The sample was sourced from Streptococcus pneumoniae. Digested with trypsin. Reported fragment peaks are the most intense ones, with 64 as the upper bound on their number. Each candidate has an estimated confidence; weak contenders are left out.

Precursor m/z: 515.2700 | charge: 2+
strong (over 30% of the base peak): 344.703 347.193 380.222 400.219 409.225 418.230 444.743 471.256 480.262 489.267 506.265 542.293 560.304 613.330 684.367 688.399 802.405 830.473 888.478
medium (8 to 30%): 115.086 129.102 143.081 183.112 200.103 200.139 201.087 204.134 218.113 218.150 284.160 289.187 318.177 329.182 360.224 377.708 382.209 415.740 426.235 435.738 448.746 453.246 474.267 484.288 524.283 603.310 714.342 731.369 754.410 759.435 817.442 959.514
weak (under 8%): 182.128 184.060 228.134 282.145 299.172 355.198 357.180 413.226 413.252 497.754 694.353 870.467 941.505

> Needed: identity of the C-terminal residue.
That is lysine (K).

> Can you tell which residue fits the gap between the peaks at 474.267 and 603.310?
Gap of 129.043 observed, consistent with residue mass 129.043 for glutamate (E).

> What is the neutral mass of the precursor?
1028.525 Da; that is (m/z − 1.00728) times 2.

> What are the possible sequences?
QVAQEGVNGK
Probability: 99%

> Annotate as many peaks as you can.
y2 = 204.134, y3 = 318.177, y5 = 474.267, y6 = 603.310, y7 = 731.369, y8 = 802.405, b2 = 228.134, b3 = 299.172, y1-H2O = 129.102, y4-NH3 = 400.219, y7-NH3 = 714.342, y7-H2O^2 = 357.180, b3-NH3 = 282.145, b7-H2O = 694.353, a2 = 200.139, prec-H2O^2 = 506.265

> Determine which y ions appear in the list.
y2, y3, y5, y6, y7 and y8.